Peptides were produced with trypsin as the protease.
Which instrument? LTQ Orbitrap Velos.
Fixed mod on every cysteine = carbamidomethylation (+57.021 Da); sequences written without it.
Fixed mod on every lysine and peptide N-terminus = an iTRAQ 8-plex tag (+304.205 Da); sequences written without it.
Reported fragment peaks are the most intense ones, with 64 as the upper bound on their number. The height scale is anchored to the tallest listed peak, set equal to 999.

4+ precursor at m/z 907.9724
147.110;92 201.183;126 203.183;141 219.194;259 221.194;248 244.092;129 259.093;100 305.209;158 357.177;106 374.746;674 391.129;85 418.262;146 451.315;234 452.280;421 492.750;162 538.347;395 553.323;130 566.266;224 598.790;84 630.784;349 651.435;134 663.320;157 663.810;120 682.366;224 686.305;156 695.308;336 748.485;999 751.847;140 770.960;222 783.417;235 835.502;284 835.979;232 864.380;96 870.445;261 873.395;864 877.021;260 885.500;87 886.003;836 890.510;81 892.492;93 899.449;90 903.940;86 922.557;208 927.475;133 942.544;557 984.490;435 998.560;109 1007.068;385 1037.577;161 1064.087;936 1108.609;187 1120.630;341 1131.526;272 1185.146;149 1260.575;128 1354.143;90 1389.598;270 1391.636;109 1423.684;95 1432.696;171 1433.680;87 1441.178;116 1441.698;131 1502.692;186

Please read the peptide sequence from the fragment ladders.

With m/z 907.9724 and charge 4+, the precursor has a neutral mass of 3627.860 Da.

y ladder from the C-terminus, baseline water + proton = 19.018:
y1 451.315: +432.297 = K(+304.21)
y2 538.347: +87.032 = S
y3 651.435: +113.088 = L/I
y4 748.485: +97.050 = P
y6 922.557: +174.072 = a gap consistent with S + S
y7 1037.577: +115.020 = D
y8 1108.609: +71.032 = A
From the final y ion to the full peptide (MH+): 2520.26 = residues left unassigned

b series (read from the N-terminus; start 1.007, a proton):
b1 452.280: +451.273 = F with the terminal +304.21
b2 553.323: +101.043 = T
b3 682.366: +129.043 = E
b4 783.417: +101.051 = T
b5 870.445: +87.028 = S
b6 927.475: +57.030 = G
b7 984.490: +57.015 = G
b8 1131.526: +147.036 = M(+15.99)
b9 1260.575: +129.049 = E
b10 1389.598: +129.023 = E
b11 1502.692: +113.094 = L/I

Given the precursor mass, the b ion at 1502.692 and the y ion at 1108.609 break bonds that are 1018.57 apart: residues left unassigned

That gives FTETSGGM[+15.9949]EEL<gap 1018.57>AD<gap 174.072>PLSK; these steps do not settle the rest. L is written for L/I.

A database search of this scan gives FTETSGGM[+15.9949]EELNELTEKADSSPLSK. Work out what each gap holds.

1018.57 Da is NELTEK[+304.2054], whose residues add up to 1018.560.
174.072 Da is SS, whose residues add up to 174.064.
Total: 3627.859 Da calculated, 3627.860 Da from the precursor.

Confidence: very high
Annotation:
451.315  y1
538.347  y2
651.435  y3
748.485  y4
374.746  y4^2
418.262  y5^2
922.557  y6
1037.577  y7
1108.609  y8
770.960  y9^2
886.003  y11^2
942.544  y12^2
1007.068  y13^2
1064.087  y14^2
1120.630  y15^2
1185.146  y16^2
452.280  b1
553.323  b2
682.366  b3
783.417  b4
870.445  b5
927.475  b6
984.490  b7
1131.526  b8
1260.575  b9
1389.598  b10
1502.692  b11
1354.143  b19^2
1441.178  b21^2
998.560  y13-NH3^2
1432.696  b21-NH3^2
244.092  NE internal
259.093  EE internal
357.177  ELN internal
391.129  GGM[+15.9949]E internal
305.209  intact tag